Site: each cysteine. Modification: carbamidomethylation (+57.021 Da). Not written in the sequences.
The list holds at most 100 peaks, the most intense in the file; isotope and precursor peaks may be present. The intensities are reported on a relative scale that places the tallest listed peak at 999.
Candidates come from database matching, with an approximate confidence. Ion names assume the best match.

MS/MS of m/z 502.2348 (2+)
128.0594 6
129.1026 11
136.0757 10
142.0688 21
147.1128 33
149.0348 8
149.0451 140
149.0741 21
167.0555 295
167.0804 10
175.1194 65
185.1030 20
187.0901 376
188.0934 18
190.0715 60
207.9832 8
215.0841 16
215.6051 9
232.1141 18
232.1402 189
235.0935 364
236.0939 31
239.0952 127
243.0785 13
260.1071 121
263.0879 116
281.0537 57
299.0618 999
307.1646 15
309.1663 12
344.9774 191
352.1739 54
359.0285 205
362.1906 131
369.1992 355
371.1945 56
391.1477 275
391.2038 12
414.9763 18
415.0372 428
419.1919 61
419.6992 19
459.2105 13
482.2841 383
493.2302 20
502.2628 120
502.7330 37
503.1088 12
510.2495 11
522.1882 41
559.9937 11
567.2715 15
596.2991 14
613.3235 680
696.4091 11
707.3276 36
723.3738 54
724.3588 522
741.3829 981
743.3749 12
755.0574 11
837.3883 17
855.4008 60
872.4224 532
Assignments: 175.1194 = y1, 232.1402 = y2, 369.1992 = y3, 482.2841 = y4, 613.3235 = y5, 307.1646 = y5++, 741.3829 = y6, 371.1945 = y6++, 872.4224 = y7, 263.0879 = b2, 391.1477 = b3, 522.1882 = b4, 352.1739 = y3-NH3, 596.2991 = y5-NH3, 724.3588 = y6-NH3, 855.4008 = y7-NH3, 235.0935 = a2, 493.2302 = precursor-H2O++, 260.1071 = MQ internal, 510.2495 = QMIH internal
Candidate sequences:
- MMQMIHGR	99%
Chemical formula: C40H70N14O10S3
Calculated monoisotopic mass: 1002.4561 Da
Intensity explained: 57%
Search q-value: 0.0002
Measured neutral mass: 1002.455 Da

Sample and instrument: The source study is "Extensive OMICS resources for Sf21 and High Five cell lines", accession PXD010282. Species in the dataset: Spodoptera frugiperda and Trichoplusia ni. Sample details: strain: High Five; material: cells; extract: tryptic peptides, high pH reversed-phase prefractionated; method: MaxQuant Andromeda peak list, HCD FTMS. The protein sample was treated with trypsin for digestion. Processing: isotope clusters collapsed and converted to charge 1; other peaks left as measured.